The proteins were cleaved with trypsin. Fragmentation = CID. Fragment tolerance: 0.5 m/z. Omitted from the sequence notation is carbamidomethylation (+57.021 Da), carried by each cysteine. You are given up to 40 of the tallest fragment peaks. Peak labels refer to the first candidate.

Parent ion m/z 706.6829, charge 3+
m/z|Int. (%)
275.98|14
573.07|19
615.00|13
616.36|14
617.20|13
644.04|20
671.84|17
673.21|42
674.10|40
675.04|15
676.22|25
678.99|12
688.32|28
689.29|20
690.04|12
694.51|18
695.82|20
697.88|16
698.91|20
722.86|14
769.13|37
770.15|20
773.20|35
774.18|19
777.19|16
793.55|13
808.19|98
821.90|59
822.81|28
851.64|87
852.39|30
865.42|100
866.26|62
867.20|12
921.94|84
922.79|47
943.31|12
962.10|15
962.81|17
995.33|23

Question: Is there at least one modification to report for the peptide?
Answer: Negative.

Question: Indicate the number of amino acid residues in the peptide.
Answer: Peptide length = 19 residues.

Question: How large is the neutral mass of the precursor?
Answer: From (m/z − 1.00728) × 3 we get 2117.027 Da.

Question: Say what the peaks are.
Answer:
275.98,b2
573.07,y5
615.00,y17 3+
671.84,y12 2+
673.21,b12 2+
722.86,b13 2+
773.20,y7 or b14 2+
793.55,y14 2+
821.90,y15 2+ or b15 2+
865.42,y16 2+
921.94,y17 2+

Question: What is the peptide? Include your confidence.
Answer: DCLSGWGGHVYLVTPTEVK
Assignment confidence: secure

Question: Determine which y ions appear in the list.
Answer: y5, y12, y14, y16 and y17.